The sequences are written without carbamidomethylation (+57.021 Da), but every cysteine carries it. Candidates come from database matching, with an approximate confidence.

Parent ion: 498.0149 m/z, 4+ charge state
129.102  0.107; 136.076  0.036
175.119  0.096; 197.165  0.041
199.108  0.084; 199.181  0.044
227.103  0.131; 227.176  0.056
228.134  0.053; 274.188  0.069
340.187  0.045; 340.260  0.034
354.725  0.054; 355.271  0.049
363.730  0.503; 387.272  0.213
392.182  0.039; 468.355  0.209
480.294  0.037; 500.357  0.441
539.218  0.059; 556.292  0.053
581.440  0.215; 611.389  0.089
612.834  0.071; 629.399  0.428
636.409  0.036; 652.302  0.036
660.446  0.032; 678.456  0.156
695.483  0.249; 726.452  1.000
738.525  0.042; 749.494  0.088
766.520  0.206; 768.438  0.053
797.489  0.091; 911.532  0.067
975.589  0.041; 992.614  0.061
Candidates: unidentified
Precursor neutral mass: 1988.030 Da

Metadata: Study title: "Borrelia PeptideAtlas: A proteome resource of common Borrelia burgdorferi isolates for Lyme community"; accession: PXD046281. Sample from Borreliella burgdorferi. Conditions of this sample: run type: fraction series; strain: B31-5A4; extract: total proteome, high pH reversed-phase fractionation; fraction: fraction 5.